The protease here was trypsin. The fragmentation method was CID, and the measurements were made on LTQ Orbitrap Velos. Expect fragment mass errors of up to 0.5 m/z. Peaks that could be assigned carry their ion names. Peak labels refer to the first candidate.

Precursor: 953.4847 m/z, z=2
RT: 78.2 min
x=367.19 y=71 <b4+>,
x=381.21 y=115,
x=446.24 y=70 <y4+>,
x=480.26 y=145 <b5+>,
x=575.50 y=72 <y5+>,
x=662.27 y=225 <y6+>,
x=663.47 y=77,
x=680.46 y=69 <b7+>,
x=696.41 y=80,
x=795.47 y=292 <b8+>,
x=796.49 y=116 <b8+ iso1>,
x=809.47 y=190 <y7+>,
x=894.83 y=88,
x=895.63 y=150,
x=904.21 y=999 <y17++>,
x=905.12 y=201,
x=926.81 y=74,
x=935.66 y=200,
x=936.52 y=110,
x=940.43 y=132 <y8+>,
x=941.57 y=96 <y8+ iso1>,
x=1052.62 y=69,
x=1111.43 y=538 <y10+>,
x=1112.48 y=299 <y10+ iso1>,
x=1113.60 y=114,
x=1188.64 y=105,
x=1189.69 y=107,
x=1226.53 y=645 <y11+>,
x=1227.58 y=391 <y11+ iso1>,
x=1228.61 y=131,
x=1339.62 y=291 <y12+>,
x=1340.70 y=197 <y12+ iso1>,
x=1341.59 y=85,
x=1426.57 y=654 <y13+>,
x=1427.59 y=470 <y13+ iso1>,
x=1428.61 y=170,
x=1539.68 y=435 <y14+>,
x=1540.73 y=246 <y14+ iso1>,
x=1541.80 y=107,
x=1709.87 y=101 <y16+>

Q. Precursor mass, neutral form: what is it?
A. 1904.955 Da = 2 × (m/z − 1.00728).

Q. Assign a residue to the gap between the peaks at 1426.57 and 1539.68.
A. The gap is 113.11, which matches leucine or isoleucine (L/I), residue mass 113.08.

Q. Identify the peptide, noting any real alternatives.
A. {"VPGILSLDGNMFSELADK": "99%"}

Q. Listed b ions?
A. b4, b5, b7 and b8.

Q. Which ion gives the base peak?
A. At m/z 904.21 the ion is y17++, which denotes the last 17 residues (PGILSLDGNMFSELADK), charge 2+.

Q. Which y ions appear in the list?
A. y4, y5, y6, y7, y8, y10, y11, y12, y13, y14, y16 and y17.